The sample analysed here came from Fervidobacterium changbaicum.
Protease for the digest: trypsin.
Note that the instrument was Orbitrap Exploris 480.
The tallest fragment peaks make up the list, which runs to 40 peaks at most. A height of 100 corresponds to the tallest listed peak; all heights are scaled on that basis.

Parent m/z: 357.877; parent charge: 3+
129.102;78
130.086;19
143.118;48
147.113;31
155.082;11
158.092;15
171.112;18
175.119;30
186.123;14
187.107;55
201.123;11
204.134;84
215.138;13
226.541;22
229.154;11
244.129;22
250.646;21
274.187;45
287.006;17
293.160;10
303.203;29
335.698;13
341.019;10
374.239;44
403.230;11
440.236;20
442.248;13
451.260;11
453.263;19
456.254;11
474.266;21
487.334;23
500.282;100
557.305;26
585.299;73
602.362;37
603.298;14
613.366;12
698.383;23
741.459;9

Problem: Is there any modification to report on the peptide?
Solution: None.

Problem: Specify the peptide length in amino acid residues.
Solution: Its length is 10 residues.

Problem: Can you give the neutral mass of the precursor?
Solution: That works out to 1070.609 Da: (m/z − 1.00728) × 3.

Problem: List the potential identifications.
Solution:
#1 AVREEIAVGK | very strong, 99%

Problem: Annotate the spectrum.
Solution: [(147.113, "y_1"), (204.134, "y_2"), (303.203, "y_3"), (374.239, "y_4"), (451.260, "y_8++"), (171.112, "b_2"), (456.254, "b_4"), (585.299, "b_5"), (698.383, "b_6"), (129.102, "y_1-H2O"), (130.086, "y_1-NH3"), (186.123, "y_2-H2O"), (187.107, "y_2-NH3"), (442.248, "y_8-H2O++"), (143.118, "a_2"), (557.305, "a_5")]

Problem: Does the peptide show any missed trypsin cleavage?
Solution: 1 left uncut: after R3.

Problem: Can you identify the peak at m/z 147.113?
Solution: The annotation at m/z 147.113 is y_1, which stands for the last residue (K), charge 1+.